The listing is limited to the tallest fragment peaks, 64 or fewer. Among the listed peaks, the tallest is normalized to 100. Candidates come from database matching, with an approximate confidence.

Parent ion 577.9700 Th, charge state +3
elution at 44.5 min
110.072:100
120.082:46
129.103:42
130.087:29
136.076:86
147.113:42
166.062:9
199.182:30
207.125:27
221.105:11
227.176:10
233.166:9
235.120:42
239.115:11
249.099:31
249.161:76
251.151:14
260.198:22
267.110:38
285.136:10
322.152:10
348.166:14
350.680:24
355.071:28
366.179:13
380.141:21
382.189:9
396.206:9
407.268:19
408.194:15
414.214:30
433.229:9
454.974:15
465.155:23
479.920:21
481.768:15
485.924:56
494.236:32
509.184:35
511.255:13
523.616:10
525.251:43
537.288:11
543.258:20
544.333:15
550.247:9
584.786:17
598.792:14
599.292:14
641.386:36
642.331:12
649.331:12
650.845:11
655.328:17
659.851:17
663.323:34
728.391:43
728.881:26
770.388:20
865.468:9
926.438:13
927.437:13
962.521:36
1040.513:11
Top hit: YLHEVQPHSPHFLK (prob. 0.90)
Mods: none | Molecular formula: C82H118N22O20 | Matched intensity: 74% | Backbone bonds with an ion: 12 of 13 | Protein match: KN motif and ankyrin repeat domain-containing protein 4 (KANK4, Q5T7N3) | Position in protein: 801-814 | Residues the ladder does not order: H8-S9
Peak assignments:
110.072:100 <imm H>
120.082:46 <imm F>
129.103:42 <y1-H2O>
130.087:29 <y1-NH3>
136.076:86 <imm Y>
147.113:42 <y1>
166.062:9 <?>
199.182:30 <?>
207.125:27 <int. PH-CO>
221.105:11 <?>
227.176:10 <?>
233.166:9 <?>
235.120:42 <int. PH>
239.115:11 <int. HE-CO>
249.099:31 <int. HE-H2O>
249.161:76 <a2>
251.151:14 <int. LH>
260.198:22 <y2>
267.110:38 <int. HE>
285.136:10 <int. HF>
322.152:10 <int. PHS>
348.166:14 <int. HEV-H2O>
350.680:24 <?>
355.071:28 <?>
366.179:13 <int. HEV>
380.141:21 <?>
382.189:9 <int. PHF>
396.206:9 <b3-H2O>
407.268:19 <y3>
408.194:15 <?>
414.214:30 <b3>
433.229:9 <y7^2>
454.974:15 <?>
465.155:23 <?>
479.920:21 <?>
481.768:15 <y8^2>
485.924:56 <y12^3>
494.236:32 <b8-NH3^2>
509.184:35 <?>
511.255:13 <?>
523.616:10 <y13^3>
525.251:43 <b4-H2O>
537.288:11 <y9-NH3^2>
543.258:20 <b4>
544.333:15 <y4>
550.247:9 <?>
584.786:17 <?>
598.792:14 <?>
599.292:14 <?>
641.386:36 <y5>
642.331:12 <b5>
649.331:12 <?>
650.845:11 <y11-H2O^2>
655.328:17 <?>
659.851:17 <y11^2>
663.323:34 <b11^2>
728.391:43 <y12^2>
728.881:26 <?>
770.388:20 <b6>
865.468:9 <y7>
926.438:13 <?>
927.437:13 <?>
962.521:36 <y8>
1040.513:11 <?>

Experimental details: This one is from Homo sapiens. Fragmentation by HCD.